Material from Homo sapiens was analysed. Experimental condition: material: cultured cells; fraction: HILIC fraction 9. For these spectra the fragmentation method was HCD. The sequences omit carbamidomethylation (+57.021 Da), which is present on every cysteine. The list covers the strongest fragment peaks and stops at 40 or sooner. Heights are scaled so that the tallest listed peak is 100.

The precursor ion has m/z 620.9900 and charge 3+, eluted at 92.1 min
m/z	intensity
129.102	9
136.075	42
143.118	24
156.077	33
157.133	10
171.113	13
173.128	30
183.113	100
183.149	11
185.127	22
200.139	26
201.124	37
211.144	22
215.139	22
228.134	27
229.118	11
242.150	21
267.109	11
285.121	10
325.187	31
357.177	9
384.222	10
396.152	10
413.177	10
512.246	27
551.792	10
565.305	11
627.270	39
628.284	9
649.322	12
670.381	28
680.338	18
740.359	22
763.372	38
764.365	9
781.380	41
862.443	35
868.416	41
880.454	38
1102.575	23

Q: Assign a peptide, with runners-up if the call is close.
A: NLSHLDTVLGALDVQEH
Posterior probability: 0.99

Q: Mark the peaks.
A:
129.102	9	?
136.075	42	?
143.118	24	int LG-CO
156.077	33	y1
157.133	10	int AL-CO
171.113	13	int LG
173.128	30	int LS-CO
183.113	100	int LS-H2O
183.149	11	?
185.127	22	int AL
200.139	26	a2
201.124	37	int LS
211.144	22	?
215.139	22	?
228.134	27	b2
229.118	11	int LD
242.150	21	int LGA
267.109	11	y2-H2O
285.121	10	y2
325.187	31	?
357.177	9	int VQE
384.222	10	?
396.152	10	y3-NH3
413.177	10	y3
512.246	27	y4
551.792	10	?
565.305	11	b5
627.270	39	y5
628.284	9	?
649.322	12	?
670.381	28	?
680.338	18	b6
740.359	22	y6
763.372	38	b7-H2O
764.365	9	b7-NH3
781.380	41	b7
862.443	35	b8-H2O
868.416	41	y8
880.454	38	b8
1102.575	23	?

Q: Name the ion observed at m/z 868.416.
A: Peak at m/z 868.416, assigned y8: the last 8 residues (GALDVQEH), charge 1+.

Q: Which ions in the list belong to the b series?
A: b2, b5, b6, b7 and b8.